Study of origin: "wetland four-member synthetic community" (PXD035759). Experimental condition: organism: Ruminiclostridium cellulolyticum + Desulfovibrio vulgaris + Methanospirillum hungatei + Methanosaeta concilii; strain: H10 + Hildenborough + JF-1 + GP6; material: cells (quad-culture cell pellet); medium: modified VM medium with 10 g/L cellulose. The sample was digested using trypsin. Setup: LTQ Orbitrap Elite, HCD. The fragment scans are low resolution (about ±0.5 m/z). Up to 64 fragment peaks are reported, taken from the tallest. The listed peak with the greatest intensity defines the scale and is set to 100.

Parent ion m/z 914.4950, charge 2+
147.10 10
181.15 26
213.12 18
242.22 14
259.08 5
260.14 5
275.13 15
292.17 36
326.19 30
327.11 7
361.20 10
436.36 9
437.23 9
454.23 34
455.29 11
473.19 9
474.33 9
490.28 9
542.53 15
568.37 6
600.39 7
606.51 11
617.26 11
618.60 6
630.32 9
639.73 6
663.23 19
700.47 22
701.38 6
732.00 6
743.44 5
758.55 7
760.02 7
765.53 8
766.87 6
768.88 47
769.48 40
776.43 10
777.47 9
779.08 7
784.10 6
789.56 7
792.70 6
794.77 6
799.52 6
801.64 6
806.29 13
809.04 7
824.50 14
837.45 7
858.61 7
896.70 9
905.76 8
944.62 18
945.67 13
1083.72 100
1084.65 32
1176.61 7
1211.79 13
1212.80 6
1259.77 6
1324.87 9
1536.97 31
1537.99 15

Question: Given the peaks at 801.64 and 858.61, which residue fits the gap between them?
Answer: Delta = 56.97; match: glycine (G) (residue mass 57.02).

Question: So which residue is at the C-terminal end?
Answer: Lysine, written K.

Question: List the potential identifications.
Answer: {"YQPDLKPQGTPEITIK": 0.99}

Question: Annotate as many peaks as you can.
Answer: {"y1": 147.10, "y2": 260.14, "y4": 474.33, "y6": 700.47, "y7": 801.64, "y8": 858.61, "y10": 1083.72, "y10(2+)": 542.53, "y11": 1211.79, "y11(2+)": 606.51, "y12": 1324.87, "y12(2+)": 663.23, "y14": 1536.97, "y14(2+)": 768.88, "b2": 292.17, "b5": 617.26, "y2-H2O": 242.22, "y14-H2O(2+)": 760.02, "b2-NH3": 275.13, "b5-NH3": 600.39, "b7-H2O": 824.50, "y3 or a3": 361.20, "precursor-H2O(2+)": 905.76, "y6 iso1": 701.38, "y10 iso1": 1084.65, "y11 iso1": 1212.80, "y14 iso1": 1537.99}

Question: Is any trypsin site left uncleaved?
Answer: None were missed.